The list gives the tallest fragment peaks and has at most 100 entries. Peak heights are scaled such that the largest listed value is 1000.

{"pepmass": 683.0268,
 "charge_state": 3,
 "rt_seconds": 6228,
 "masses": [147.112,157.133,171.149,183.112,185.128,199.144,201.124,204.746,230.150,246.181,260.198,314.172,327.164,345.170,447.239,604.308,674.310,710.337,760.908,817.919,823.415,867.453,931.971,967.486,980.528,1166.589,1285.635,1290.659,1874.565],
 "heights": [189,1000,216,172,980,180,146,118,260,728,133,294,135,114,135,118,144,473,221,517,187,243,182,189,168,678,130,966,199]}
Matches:
* LAEVDTKPQLEIYADDVK	confident
Elemental formula: C91H147N21O32 | Intensity explained: 69% | Bonds covered: 9 of 17 | Organism: Escherichia coli | Measured neutral mass: 2046.059 Da
Matched peaks: 147.11 [y1]; 157.13 [a2]; 185.13 [b2]; 230.15 [int(TK)]; 246.18 [y2]; 314.17 [b3]; 604.31 [b11-NH3^2]; 710.34 [y6]; 817.92 [y14^2]; 823.42 [y7]; 867.45 [y15^2]; 931.97 [y16^2]; 967.49 [y17^2]; 1290.66 [y11]

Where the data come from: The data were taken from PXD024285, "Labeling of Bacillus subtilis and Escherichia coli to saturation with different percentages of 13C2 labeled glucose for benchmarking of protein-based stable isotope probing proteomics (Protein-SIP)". The study covers Escherichia coli and Bacillus subtilis subsp. subtilis 6051-HGW. Sample details: strain: K12; material: cells; medium: M9 minimal medium with glucose; treatment: glucose-2-13C labeling; dose: 0% 13C2 glucose (natural abundance). enzyme=trypsin. The measurements used Q Exactive Plus as the mass spectrometer and HCD for fragmentation.